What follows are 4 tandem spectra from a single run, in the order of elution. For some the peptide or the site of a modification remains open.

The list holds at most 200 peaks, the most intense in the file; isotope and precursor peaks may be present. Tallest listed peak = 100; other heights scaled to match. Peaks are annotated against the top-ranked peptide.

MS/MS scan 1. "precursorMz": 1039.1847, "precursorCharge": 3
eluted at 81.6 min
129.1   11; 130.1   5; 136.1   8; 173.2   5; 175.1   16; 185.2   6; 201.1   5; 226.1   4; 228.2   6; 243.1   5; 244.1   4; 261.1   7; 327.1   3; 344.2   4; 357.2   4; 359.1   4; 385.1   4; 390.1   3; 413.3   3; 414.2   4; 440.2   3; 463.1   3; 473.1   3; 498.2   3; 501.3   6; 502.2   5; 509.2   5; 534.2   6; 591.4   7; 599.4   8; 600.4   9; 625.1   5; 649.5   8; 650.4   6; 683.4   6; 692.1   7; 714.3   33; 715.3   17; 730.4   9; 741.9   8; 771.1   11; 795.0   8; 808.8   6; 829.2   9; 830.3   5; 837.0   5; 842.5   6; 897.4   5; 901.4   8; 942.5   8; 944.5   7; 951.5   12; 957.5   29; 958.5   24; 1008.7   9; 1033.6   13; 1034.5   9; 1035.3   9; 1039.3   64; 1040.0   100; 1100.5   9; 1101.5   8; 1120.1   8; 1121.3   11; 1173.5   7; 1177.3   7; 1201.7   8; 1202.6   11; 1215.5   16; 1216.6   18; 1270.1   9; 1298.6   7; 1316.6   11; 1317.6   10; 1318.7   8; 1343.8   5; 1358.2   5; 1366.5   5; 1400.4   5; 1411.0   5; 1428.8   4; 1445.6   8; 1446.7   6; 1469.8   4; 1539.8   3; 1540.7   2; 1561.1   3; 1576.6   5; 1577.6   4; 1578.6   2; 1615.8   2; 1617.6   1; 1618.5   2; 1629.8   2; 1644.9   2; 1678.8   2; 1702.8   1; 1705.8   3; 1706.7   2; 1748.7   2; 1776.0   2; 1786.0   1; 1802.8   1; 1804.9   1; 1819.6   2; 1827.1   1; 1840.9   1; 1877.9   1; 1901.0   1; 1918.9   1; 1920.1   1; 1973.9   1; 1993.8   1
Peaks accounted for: y(1) at 175.1, a(2) at 201.1, b(3) at 357.2, y(3) at 359.1, b(11)++ at 649.5, y(6) at 714.3, y(6) isotope at 715.3, b(7) at 842.5, y(8) at 942.5, b(8) at 957.5, b(17)++ at 1008.7, y(10) at 1100.5, y(10) isotope at 1101.5, b(21)++ at 1201.7, y(11) at 1215.5, y(12)-H2O at 1298.6, y(12) at 1316.6, y(12) isotope at 1317.6, y(13) at 1445.6, y(13) isotope at 1446.7, b(13) at 1539.8, b(13) isotope at 1540.7, y(14) at 1576.6, y(14) isotope at 1577.6, y(15) at 1705.8, y(15) isotope at 1706.7, b(16) at 1901.0
Peptide candidates:
- VEQRTDLDKLVIEMETN[+0.9840]GTIDPEEAIR | good, 95%

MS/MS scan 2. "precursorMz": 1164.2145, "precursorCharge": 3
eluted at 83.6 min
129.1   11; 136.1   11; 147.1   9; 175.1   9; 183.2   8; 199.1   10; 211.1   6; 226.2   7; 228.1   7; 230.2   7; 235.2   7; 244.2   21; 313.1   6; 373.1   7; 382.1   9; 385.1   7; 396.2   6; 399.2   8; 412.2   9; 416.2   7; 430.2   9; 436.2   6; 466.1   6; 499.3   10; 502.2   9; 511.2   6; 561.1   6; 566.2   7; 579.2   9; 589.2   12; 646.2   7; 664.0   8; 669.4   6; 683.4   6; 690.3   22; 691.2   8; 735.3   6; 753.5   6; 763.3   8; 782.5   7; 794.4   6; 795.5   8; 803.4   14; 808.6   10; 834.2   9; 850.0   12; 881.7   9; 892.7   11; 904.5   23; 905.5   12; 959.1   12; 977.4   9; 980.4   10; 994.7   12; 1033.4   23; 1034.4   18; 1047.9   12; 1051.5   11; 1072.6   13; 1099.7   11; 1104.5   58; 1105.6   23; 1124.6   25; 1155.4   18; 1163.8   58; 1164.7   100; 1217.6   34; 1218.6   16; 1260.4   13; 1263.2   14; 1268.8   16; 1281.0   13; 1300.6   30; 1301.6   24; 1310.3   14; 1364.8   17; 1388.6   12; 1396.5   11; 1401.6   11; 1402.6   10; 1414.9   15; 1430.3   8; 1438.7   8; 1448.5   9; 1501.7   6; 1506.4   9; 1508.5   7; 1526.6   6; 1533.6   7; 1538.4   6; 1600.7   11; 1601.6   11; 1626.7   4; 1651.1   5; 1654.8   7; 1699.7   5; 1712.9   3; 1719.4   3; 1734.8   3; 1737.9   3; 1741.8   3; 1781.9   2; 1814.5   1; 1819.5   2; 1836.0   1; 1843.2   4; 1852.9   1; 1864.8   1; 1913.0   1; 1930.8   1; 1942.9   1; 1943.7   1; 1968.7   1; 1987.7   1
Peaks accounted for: immonium Y at 136.1, y(1) at 175.1, b(5) at 416.2, y(4) at 502.2, y(5) at 589.2, b(7)-H2O at 646.2, y(6) at 690.3, y(6) isotope at 691.2, a(8) at 735.3, b(8) at 763.3, y(7) at 803.4, y(8) at 904.5, y(8) isotope at 905.5, y(9) at 1033.4, y(9) isotope at 1034.4, y(20)++ at 1047.9, y(10) at 1104.5, y(10) isotope at 1105.6, y(11) at 1217.6, y(11) isotope at 1218.6, y(23)-H2O++ at 1263.2, y(24)++ at 1300.6, y(25)++ at 1364.8, b(13) at 1396.5, b(27)++ at 1401.6, y(28)++ at 1538.4, b(15) at 1600.7, b(18)-NH3 at 1852.9
Peptide candidates:
- GGGDETFVQGRYEGFGPN[+0.9840]GSM[+15.9949]IIAETLTSNVNR | fair, 80%
- GGGDETFVQGR[+0.9840]YEGFGPNGSM[+15.9949]IIAETLTSNVNR | speculative, 10%

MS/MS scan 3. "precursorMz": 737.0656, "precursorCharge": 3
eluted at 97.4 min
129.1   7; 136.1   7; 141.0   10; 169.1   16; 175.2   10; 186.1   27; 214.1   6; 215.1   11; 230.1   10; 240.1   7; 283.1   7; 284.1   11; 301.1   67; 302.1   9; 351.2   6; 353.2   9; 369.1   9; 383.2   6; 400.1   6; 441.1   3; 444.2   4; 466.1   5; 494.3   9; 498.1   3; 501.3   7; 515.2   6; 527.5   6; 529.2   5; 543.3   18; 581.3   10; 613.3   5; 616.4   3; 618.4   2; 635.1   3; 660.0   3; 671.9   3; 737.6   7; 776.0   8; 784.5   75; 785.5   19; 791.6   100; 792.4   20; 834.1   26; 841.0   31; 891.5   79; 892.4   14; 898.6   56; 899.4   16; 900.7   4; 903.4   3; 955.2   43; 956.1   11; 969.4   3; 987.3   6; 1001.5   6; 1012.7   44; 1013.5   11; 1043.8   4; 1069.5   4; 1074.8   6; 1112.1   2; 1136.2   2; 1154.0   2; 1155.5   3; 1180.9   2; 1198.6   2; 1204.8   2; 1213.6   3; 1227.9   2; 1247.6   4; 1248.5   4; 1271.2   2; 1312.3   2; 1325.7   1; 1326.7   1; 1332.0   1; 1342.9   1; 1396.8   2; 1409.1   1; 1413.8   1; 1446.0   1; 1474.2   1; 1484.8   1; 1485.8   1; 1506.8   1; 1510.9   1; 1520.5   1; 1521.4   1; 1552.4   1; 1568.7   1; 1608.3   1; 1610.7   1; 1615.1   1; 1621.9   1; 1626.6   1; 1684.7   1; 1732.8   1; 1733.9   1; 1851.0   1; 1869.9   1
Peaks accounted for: no ion series assigned
Peptide candidates: no reliable match

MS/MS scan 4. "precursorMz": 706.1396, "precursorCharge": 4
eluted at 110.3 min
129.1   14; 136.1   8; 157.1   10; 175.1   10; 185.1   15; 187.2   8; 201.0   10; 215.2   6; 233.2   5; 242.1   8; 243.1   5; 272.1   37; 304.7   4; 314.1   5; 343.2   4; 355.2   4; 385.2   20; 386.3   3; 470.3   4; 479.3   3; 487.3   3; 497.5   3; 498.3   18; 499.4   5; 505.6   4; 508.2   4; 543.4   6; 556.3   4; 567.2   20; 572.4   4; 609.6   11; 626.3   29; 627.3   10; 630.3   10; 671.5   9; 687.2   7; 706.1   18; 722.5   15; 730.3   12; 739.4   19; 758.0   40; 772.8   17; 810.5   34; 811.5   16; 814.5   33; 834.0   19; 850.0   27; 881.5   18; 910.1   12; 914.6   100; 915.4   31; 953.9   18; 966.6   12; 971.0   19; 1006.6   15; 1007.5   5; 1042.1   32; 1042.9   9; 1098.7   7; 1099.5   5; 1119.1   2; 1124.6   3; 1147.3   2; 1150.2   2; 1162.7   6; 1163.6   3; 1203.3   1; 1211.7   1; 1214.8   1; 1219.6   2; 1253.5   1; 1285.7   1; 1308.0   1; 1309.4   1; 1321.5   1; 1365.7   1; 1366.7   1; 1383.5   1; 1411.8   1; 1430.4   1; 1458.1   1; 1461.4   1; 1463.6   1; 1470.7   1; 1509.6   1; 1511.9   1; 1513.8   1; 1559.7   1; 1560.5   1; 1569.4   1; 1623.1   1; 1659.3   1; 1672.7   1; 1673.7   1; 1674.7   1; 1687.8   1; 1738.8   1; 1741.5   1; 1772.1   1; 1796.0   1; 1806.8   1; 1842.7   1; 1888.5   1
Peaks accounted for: no ion series assigned
Peptide candidates: unknown

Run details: The digest was prepared with trypsin. Acquired on Orbitrap Fusion with HCD. Fragment m/z values are accurate only to about 0.5.